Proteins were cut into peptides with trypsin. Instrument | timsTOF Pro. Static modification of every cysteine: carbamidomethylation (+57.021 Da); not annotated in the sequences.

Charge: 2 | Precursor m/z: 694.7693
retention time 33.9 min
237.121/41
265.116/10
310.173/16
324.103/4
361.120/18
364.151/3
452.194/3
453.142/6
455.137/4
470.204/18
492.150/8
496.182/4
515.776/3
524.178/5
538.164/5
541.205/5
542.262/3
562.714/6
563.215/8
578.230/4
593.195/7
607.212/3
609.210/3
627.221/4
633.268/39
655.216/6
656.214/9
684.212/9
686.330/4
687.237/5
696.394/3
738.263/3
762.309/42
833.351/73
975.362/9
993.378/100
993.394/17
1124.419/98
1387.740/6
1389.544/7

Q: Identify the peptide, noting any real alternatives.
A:
  TYMCAEYCYK | 0.99

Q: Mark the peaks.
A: 310.17 (y2), 470.20 (y3), 633.27 (y4), 762.31 (y5), 833.35 (y6), 993.38 (y7), 1124.42 (y8), 562.71 (y8(2+)), 265.12 (b2), 627.22 (b5), 452.19 (y3-H2O), 975.36 (y7-H2O), 609.21 (b5-H2O), 738.26 (b6-H2O), 237.12 (a2), 364.15 (int(AEY)), 453.14 (int(EYC)), 455.14 (int(YMC)), 524.18 (int(CAEY)), 563.22 (y8(2+) iso1)

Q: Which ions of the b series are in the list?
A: b2 and b5.

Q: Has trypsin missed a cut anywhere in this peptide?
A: Missed sites: 0.